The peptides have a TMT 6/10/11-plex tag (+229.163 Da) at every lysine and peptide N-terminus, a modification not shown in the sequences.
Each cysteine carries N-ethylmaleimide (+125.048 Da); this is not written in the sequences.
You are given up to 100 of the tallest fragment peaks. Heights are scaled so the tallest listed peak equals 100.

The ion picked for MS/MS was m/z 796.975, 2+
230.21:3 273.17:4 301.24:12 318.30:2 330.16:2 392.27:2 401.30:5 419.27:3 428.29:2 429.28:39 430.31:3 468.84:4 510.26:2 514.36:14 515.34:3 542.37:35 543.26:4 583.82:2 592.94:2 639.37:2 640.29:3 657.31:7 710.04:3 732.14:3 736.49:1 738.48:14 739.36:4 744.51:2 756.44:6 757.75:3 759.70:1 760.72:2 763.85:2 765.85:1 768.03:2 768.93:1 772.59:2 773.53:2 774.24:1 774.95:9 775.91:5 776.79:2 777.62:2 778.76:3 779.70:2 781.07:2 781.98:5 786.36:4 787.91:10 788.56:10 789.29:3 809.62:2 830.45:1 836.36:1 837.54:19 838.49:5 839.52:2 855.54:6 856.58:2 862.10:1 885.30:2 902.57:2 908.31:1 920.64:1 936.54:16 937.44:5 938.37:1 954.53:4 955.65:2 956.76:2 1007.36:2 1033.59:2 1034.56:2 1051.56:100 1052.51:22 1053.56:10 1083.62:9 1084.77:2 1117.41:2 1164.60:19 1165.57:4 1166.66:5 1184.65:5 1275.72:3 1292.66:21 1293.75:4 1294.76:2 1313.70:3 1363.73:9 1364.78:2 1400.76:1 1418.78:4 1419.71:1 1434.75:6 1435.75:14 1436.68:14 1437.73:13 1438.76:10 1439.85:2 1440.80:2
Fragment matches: 510.26 = y4, 657.31 = y5, 756.44 = y6, 855.54 = y7, 954.53 = y8, 1051.56 = y9, 1164.60 = y10, 1292.66 = y11, 301.24 = b1, 429.28 = b2, 542.37 = b3, 738.48 = b5, 837.54 = b6, 1083.62 = b8, 1184.65 = b9, 1418.78 = b11, 640.29 = y5-NH3, 1034.56 = y9-NH3, 1275.72 = y11-NH3, 1166.66 = b9-H2O, 1313.70 = b10-H2O, 273.17 = a1, 401.30 = a2, 514.36 = a3, 936.54 = b7 or y8-H2O, 787.91 = p-H2O++, 430.31 = b2 13C, 543.26 = b3 13C, 856.58 = y7 13C, 955.65 = y8 13C, 1052.51 = y9 13C, 1084.77 = b8 13C, 1165.57 = y10 13C, 1293.75 = y11 13C, 1419.71 = b11 13C
First choice: AQLPVVVFTFSR
How sure: 0.99
Monoisotopic mass: 1591.9289 Da | Bonds covered: 10 of 11 | Residues the ladder does not order: F10-S11

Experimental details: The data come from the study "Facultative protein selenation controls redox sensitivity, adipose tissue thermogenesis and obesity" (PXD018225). The material is from Mus musculus. Protein cleavage by trypsin. Instrument used: LTQ Orbitrap Velos. Fragmentation used: CID. MS2 resolution: low (0.5 m/z tolerance).